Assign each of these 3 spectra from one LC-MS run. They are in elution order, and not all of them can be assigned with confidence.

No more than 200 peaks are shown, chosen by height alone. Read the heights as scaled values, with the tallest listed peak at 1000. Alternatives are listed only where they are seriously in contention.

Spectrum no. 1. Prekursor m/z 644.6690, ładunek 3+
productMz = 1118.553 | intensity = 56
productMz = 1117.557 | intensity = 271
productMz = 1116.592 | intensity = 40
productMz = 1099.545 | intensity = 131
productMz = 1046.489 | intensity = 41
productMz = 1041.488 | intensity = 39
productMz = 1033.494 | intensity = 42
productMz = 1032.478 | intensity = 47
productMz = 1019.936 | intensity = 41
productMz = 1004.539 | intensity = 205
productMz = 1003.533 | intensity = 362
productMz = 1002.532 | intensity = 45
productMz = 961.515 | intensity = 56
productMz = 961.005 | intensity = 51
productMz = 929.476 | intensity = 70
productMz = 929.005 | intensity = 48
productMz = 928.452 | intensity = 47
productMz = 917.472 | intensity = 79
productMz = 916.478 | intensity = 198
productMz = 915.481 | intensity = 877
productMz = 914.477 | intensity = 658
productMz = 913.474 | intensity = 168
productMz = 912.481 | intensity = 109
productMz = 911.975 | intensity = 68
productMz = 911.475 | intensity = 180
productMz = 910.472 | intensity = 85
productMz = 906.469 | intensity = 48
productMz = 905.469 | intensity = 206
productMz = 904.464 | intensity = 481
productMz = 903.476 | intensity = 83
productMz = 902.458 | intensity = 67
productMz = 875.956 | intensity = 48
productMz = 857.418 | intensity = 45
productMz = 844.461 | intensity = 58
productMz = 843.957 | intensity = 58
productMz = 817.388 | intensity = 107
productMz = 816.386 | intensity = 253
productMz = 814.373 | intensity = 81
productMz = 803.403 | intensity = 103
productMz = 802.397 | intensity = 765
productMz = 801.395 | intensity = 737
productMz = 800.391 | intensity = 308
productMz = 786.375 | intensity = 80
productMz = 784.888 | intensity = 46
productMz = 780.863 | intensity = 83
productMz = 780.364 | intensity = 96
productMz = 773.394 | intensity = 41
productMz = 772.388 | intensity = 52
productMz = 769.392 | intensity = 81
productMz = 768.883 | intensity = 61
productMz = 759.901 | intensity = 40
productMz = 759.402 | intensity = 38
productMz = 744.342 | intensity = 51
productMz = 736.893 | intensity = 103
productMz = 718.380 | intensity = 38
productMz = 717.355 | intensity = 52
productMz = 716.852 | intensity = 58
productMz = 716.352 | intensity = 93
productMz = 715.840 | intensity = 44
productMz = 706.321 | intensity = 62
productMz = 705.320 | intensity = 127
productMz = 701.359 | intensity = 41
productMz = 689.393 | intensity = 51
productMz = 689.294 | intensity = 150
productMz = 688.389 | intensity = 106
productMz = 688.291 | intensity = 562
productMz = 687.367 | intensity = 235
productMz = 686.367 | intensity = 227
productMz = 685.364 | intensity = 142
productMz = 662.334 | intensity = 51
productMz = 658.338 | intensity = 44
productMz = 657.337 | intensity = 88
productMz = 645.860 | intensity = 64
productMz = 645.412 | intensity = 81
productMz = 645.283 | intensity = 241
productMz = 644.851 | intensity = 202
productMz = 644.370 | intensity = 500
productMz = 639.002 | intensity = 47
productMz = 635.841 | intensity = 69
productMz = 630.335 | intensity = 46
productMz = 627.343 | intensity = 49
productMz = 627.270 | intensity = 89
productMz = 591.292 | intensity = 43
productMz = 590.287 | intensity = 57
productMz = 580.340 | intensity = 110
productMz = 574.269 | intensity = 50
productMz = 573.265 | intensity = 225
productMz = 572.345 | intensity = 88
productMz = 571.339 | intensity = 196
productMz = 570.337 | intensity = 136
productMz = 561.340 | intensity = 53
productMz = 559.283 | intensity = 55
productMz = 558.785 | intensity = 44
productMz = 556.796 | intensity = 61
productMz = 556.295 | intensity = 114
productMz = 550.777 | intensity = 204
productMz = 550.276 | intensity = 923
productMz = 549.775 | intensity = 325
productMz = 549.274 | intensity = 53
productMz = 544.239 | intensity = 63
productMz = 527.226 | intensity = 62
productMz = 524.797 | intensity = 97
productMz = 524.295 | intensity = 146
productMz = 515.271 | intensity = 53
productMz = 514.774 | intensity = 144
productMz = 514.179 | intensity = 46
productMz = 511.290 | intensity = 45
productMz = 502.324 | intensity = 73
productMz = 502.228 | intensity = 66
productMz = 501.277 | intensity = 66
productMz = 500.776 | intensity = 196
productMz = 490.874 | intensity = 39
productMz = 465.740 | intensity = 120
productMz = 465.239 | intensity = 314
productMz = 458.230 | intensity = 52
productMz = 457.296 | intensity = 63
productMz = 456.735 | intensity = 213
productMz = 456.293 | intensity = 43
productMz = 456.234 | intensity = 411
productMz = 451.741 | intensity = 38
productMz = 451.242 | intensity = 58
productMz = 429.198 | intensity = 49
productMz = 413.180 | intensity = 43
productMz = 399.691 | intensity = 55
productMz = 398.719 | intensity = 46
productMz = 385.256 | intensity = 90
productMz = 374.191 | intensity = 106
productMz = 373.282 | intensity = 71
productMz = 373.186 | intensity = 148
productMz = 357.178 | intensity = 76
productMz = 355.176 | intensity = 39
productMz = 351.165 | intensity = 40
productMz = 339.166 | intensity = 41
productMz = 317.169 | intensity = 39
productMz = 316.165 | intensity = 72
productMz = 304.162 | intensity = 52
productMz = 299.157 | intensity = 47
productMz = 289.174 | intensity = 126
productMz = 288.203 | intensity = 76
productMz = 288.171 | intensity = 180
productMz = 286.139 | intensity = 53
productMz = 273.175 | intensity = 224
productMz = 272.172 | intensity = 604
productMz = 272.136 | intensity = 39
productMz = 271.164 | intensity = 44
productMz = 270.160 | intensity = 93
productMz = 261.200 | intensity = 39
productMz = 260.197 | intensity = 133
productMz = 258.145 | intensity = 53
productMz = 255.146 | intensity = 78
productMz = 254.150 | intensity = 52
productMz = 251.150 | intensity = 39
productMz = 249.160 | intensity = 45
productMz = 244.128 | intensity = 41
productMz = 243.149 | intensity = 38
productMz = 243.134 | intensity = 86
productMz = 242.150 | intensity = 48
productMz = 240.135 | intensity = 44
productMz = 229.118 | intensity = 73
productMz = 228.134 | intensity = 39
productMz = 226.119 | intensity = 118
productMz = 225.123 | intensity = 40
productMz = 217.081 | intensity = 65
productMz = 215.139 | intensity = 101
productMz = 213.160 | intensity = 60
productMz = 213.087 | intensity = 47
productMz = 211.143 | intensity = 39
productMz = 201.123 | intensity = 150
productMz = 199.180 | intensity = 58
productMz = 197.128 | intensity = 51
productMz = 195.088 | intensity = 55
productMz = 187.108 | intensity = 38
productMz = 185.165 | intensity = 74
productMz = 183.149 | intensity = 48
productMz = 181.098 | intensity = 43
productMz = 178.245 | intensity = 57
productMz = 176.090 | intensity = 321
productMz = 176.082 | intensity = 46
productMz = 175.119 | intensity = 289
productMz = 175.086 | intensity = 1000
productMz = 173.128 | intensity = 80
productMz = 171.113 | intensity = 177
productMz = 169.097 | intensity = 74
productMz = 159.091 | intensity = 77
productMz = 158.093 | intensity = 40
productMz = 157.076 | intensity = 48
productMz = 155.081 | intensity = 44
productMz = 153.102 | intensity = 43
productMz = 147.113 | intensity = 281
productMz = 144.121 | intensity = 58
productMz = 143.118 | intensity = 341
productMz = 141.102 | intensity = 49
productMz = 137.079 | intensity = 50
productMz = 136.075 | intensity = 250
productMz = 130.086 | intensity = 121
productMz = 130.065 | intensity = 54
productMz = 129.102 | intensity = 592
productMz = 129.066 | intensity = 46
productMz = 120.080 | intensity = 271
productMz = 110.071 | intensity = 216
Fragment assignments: y1 (147.113); y2 (260.197); y3 (373.282); y4 (502.324); y6 (688.389); y8 (904.464); y9 (1003.533); b2 (272.136); b4 (502.228); b5 (573.265); b6 (688.291); b7 (816.386); b8 (929.476); b8++ (465.239); b9++ (514.774); b13++ (715.840); b14++ (780.364); y1-H2O (129.102); y1-NH3 (130.086); b7-H2O++ (399.691); b8-H2O++ (456.234); b10-NH3++ (549.775); a3 (373.186); internal AN[Deamidated]EL (429.198); y2 13C (261.200); b8-H2O++ 13C (456.735); b8++ 13C (465.740); b9++ 13C (515.271); b5 13C (574.269); b6 13C (689.294); y6 13C (689.393); b14++ 13C (780.863); b7 13C (817.388); y8 13C (905.469); y8 13C2 (906.469); y9 13C (1004.539)
Sequence: DRETADKLVSEAN[Deamidated]ELIK (very strong, 98%)
Modified residues: deamidation on N13
Chemical formula: C81H138N22O32
Precursor mass error: +0.2 ppm
Intensity explained: 25%
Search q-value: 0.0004

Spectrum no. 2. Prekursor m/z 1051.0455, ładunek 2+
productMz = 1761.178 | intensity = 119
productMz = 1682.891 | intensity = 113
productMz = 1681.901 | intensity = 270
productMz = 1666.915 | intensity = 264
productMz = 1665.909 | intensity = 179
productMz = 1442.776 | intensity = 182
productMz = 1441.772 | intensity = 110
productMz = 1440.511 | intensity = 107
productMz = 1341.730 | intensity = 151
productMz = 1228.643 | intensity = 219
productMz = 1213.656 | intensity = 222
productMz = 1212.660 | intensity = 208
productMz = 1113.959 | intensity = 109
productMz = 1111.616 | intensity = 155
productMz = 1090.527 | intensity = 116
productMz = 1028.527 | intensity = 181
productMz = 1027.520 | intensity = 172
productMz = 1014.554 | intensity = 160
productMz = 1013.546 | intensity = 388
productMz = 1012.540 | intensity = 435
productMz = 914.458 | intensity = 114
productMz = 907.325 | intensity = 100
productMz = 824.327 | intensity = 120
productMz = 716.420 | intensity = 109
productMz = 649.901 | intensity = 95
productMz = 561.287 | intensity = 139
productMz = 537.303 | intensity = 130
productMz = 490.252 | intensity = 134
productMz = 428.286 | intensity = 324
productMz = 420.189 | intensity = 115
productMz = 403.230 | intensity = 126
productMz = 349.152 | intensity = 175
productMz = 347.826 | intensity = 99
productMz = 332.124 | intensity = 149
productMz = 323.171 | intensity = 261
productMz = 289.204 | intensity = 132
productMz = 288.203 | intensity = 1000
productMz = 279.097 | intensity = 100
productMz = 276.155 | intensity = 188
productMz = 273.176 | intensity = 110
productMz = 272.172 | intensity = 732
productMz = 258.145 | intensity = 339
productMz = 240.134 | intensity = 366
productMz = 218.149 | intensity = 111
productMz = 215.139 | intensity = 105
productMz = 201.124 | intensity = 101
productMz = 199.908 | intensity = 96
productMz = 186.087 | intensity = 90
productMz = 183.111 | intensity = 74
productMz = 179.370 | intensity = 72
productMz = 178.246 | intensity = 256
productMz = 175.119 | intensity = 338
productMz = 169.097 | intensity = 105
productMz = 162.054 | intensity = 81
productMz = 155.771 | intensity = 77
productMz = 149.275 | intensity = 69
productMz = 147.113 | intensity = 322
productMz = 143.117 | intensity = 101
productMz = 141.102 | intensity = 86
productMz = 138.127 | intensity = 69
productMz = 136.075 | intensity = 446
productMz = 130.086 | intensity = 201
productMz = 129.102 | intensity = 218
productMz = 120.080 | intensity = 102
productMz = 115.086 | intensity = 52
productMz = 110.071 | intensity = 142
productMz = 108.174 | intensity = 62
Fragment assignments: none
Sequence: unassigned

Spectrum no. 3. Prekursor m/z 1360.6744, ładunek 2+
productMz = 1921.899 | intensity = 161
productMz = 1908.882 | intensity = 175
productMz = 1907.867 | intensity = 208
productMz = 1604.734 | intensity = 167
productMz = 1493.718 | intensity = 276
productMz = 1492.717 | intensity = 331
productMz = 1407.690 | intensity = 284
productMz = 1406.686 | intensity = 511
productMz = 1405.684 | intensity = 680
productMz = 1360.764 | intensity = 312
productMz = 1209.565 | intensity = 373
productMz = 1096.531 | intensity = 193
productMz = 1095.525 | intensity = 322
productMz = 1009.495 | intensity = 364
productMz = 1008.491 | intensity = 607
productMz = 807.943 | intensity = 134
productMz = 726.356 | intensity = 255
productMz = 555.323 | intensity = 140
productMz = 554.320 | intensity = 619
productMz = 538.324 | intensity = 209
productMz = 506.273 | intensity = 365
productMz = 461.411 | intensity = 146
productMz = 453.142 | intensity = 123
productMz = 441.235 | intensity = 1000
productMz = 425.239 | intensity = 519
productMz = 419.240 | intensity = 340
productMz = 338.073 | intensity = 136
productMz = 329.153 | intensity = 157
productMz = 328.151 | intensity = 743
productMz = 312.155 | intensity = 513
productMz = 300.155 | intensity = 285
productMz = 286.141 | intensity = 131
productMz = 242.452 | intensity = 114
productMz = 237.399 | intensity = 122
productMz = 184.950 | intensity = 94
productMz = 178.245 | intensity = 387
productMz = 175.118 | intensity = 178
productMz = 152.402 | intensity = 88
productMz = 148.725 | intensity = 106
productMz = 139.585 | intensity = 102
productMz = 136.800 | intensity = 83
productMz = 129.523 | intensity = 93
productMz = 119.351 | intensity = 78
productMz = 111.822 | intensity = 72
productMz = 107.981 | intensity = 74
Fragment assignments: y1 (175.118); y3 (419.240); y4 (506.273); y6 (726.356); y9 (1008.491); y10 (1095.525); y11 (1209.565); y13 (1405.684); y14 (1492.717); b3 (328.151); b4 (441.235); b5 (554.320); y15-NH3 (1604.734); a3 (300.155); b3 13C (329.153); b5 13C (555.323); y9 13C (1009.495); y10 13C (1096.531); y13 13C (1406.686); y13 13C2 (1407.690); y14 13C (1493.718)
Sequence: [Acetyl]-DGIILLFGNNESPVNSPANGYSPFR (strong, 85%)
Modified residues: acetylation on the N-terminus
Chemical formula: C122H182N32O39
Precursor mass error: +3.7 ppm
Intensity explained: 66%
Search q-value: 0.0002

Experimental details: The sample was obtained from Prevotella intermedia ATCC 25611 = DSM 20706. Sample details: strain: ATCC 25611; medium: brain-heart infusion and tryptic soy broth with hemin, vitamin K and cysteine; time: 24 h growth. Digestion: trypsin. The measurements were made on Orbitrap Fusion Lumos.